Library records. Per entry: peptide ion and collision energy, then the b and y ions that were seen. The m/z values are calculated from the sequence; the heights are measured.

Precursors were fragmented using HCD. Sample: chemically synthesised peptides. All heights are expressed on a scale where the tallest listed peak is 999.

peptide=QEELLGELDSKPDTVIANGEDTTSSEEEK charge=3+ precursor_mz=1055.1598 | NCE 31
147.113[999] = y1
203.103[9] = y3^2
258.108[439] = b2
276.155[103] = y2
387.151[566] = b3
405.198[207] = y3
500.235[536] = b4
534.241[45] = y4
613.319[295] = b5
621.273[193] = y5
663.271[28] = y12^2
708.305[66] = y6
755.331[49] = y14^2
799.383[53] = b7
809.352[130] = y7
827.912[99] = b15^2
855.389[24] = y16^2
910.400[137] = y8
912.467[73] = b8
1027.494[190] = b9
1068.993[99] = y20^2
1114.526[22] = b10
1127.540[151] = b21^2
1154.469[21] = y10
1178.064[36] = b22^2
1183.048[48] = y22^2
1211.491[391] = y11
1247.569[55] = y23^2
1276.080[693] = y24^2
1315.619[104] = b25^2
1325.534[346] = y12
1332.622[95] = y25^2
1389.164[19] = y26^2
1396.571[345] = y13
1444.662[36] = b27^2
1509.655[85] = y14
1518.207[65] = y28^2
1709.771[146] = y16
1921.851[36] = y18

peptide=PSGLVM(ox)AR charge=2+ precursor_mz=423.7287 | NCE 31
175.119[911] = y1
185.092[449] = b2
242.114[182] = b3
246.156[42] = y2
246.634[32] = y4^2
303.176[59] = y5^2
355.198[264] = b4
393.191[165] = y3
492.260[195] = y4
601.301[39] = b6
605.344[97] = y5
662.365[681] = y6
749.397[999] = y7

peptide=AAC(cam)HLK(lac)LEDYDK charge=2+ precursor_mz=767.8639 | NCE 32
143.081[117] = b2
147.113[999] = y1
262.140[661] = y2
425.203[559] = y3
491.740[9] = y7^2
540.230[398] = y4
553.255[16] = b5
616.812[605] = y9^2
669.273[202] = y5
782.357[502] = y6
866.455[9] = b7
982.473[550] = y7
1095.557[424] = y8
1232.616[127] = y9
1273.588[12] = b10
1463.683[8] = y11

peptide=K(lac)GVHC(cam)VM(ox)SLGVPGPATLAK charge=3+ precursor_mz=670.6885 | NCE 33
147.113[65] = y1
218.150[38] = y2
258.145[38] = b2
300.689[44] = y6^2
331.234[12] = y3
357.213[22] = b3
377.727[243] = y8^2
432.282[37] = y4
494.272[52] = b4
600.372[146] = y6
657.393[188] = y7
677.336[24] = b12^2
754.446[999] = y8
853.514[27] = y9
910.536[120] = y10
1110.652[17] = y12
1157.544[21] = b10

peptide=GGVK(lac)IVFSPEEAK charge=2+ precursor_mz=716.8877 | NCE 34
147.113[156] = y1
214.119[221] = b3
218.150[145] = y2
347.193[126] = y3
414.235[656] = b4
476.235[63] = y4
527.319[155] = b5
573.288[852] = y5
610.332[29] = y10^2
626.387[33] = b6
660.320[574] = y6
807.388[635] = y7
906.457[999] = y8
1019.541[705] = y9
1219.657[107] = y10

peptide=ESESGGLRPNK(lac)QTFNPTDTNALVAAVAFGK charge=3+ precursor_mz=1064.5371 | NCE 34
147.113[244] = y1
204.134[902] = y2
217.082[376] = b2
351.203[597] = y3
422.240[999] = y4
521.308[271] = y5
592.345[355] = y6
663.382[769] = y7
762.451[538] = y8
816.385[689] = b8
875.535[480] = y9
946.572[382] = y10
1027.480[246] = b10
1227.596[213] = b11
1456.703[284] = b13
1474.790[485] = y15
1603.771[331] = b14
1717.814[578] = b15

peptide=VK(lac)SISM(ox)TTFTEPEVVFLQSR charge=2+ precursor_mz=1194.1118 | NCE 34
175.119[356] = y1
262.151[117] = y2
300.192[433] = b2
387.224[373] = b3
390.210[149] = y3
503.294[182] = y4
650.362[325] = y5
749.430[269] = y6
848.499[165] = y7
1074.594[999] = y9
1203.637[674] = y10
1304.684[489] = y11
1451.753[334] = y12
1552.801[216] = y13
1653.848[238] = y14

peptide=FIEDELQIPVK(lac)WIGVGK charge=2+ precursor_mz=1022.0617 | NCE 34
147.113[52] = y1
204.134[254] = y2
261.160[316] = b2
303.203[80] = y3
360.224[393] = y4
390.202[119] = b3
473.308[277] = y5
505.229[180] = b4
528.316[14] = y9^2
634.272[187] = b5
659.388[330] = y6
747.356[117] = b6
859.504[160] = y7
875.415[92] = b7
958.572[38] = y8
988.499[53] = b8
1055.625[999] = y9
1168.709[171] = y10
1296.767[92] = y11
1409.851[43] = y12

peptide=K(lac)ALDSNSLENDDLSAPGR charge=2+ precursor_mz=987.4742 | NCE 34
175.119[999] = y1
272.160[194] = b2
329.193[298] = y3
600.346[177] = y6
694.326[278] = y13^2
1073.486[203] = y10
1273.602[120] = y12
1387.645[859] = y13
1474.677[205] = y14